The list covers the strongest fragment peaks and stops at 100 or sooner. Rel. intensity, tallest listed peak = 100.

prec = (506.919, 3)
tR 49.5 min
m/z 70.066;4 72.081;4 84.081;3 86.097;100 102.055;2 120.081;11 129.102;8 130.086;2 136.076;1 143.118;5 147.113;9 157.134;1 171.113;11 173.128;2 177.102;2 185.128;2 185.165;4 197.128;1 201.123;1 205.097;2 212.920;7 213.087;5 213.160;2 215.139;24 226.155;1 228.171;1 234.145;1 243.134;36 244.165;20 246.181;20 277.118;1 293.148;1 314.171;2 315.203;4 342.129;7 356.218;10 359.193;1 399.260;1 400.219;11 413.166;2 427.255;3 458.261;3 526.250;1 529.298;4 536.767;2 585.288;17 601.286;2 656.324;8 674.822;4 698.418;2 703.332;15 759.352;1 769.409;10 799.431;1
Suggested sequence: LGFENAKDDAPDVK
Confidence: very high
Modifications: none; Calculated monoisotopic mass: 1517.7362 Da; Protein: Aminopeptidase 2 (CNAG_04009, J9VLP9); Location: 789-802; Taxon: Cryptococcus neoformans; Neutral mass: 1517.735 Da; Residues whose order the peaks leave open: N5-K7, P11-D12
Assignments:
mz,ion
70.066,imm P
72.081,imm V
84.081,imm K-NH3
86.097,imm L/I
102.055,imm E
120.081,imm F
129.102,y1-H2O
130.086,y1-NH3
143.118,a2
147.113,y1
171.113,b2
177.102,internal GF-CO
205.097,internal GF
213.087,internal PD
228.171,y2-H2O
246.181,y2
277.118,internal FE
458.261,y4
529.298,y5
536.767,y10²⁺
601.286,y11²⁺
674.822,y12²⁺
703.332,y13²⁺
759.352,y7
Probably mixed in: LELAPEDPK (2+), giving b2 243.134, y2 244.165, b3 356.218, y3 359.193, b4 427.255, y5 585.288, y6 656.324, y7 769.409

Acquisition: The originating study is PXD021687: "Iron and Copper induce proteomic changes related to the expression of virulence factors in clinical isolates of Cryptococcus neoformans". The sample was taken from Cryptococcus neoformans VNI. Sample conditions: strain: clinical isolate 2807 (VNI); material: cytoplasmic protein extract of yeast cells; medium: minimal medium. The digestion used trypsin. Instrument: Q Exactive HF.